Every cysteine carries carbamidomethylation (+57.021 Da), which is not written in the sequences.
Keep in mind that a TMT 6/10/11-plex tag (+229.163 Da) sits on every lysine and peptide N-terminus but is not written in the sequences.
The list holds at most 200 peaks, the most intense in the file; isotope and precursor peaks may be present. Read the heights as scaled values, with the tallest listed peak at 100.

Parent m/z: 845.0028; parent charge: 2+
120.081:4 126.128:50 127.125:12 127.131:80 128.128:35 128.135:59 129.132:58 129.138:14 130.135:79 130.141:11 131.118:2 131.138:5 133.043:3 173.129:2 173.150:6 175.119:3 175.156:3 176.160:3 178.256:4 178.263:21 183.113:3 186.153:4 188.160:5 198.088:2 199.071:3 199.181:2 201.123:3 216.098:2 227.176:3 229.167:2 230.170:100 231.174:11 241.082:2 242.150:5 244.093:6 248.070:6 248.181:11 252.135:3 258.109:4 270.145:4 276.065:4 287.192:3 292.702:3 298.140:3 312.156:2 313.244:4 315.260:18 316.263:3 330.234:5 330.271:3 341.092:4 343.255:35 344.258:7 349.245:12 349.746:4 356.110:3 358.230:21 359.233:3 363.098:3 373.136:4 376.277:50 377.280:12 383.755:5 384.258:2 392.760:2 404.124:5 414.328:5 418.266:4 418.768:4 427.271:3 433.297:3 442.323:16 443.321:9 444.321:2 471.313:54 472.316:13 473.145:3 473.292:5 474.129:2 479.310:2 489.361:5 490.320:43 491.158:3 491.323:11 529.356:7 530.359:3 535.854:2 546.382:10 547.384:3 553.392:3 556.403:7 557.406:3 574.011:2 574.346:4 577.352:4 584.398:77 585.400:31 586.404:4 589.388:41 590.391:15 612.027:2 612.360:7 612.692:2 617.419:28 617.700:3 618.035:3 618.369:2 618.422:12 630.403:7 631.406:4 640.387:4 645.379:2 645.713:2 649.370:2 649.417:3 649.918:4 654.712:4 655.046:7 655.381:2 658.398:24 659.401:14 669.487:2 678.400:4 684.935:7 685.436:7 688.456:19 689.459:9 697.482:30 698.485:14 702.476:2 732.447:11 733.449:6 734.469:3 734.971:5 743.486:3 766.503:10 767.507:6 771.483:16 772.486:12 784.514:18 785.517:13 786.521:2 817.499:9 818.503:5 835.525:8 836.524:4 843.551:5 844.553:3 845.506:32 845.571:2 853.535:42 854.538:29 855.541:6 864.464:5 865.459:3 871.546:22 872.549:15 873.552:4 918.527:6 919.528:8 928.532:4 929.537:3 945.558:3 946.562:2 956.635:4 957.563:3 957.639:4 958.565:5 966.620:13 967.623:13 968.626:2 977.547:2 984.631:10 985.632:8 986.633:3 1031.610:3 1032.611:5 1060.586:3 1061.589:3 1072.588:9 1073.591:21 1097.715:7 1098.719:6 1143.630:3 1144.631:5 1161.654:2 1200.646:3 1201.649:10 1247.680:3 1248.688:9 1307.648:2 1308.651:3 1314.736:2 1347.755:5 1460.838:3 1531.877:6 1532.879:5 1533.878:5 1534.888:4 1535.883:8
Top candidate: LVSELWDAGIK
Certainty: high
Chemical formula: C73[13C]8H131N15[15N]2O21
Monoisotopic mass: 1687.9915 Da
Explained intensity: 43%
Bonds covered: 10 of 10
Neutral mass: 1687.991 Da
Stretches of unproven order: none
Fragment ions: 126.128 = tag reporter, 127.125 = tag reporter, 127.131 = tag reporter, 128.128 = tag reporter, 128.135 = tag reporter, 129.132 = tag reporter, 129.138 = tag reporter, 130.135 = tag reporter, 130.141 = tag reporter, 131.138 = tag reporter, 230.170 = whole tag, 231.174 = whole tag isotope, 242.150 = int. AGI, 244.093 = int. DAG, 315.260 = a1, 316.263 = a1 isotope, 343.255 = b1, 344.258 = b1 isotope, 376.277 = y1, 377.280 = y1 isotope, 414.328 = a2, 442.323 = b2, 489.361 = y2, 529.356 = b3, 530.359 = b3 isotope, 546.382 = y3, 547.384 = y3 isotope, 617.419 = y4, 630.403 = a4, 631.406 = a4 isotope, 640.387 = b4-H2O, 658.398 = b4, 659.401 = b4 isotope, 732.447 = y5, 733.449 = y5 isotope, 743.486 = a5, 771.483 = b5, 772.486 = b5 isotope, 918.527 = y6, 957.563 = b6, 1031.610 = y7, 1072.588 = b7, 1143.630 = b8, 1144.631 = b8 isotope, 1200.646 = b9, 1247.680 = y9
Probable second peptide in the scan: GAIILSSLLQSCDQEVVNK [z=3] - 358.230 = b2, 471.313 = b3, 490.320 = y2, 584.398 = b4, 589.388 = y3, 688.456 = y4, 697.482 = b5, 784.514 = b6, 817.499 = y5, 871.546 = b7, 945.558 = y6, 984.631 = b8, 1060.586 = y7, 1097.715 = b9, 1307.648 = y9

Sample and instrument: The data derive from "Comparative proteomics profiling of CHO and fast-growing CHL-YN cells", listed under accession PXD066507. The sample analysed here came from Cricetulus griseus. Recorded for this sample: tmt channels: CHO-K1-IgG cells, CHL-YN-IgG cells, lung tissue (triplicates); fraction: 24. Digestion: trypsin. The instrument in this experiment was Orbitrap Fusion Lumos; ions were fragmented by HCD.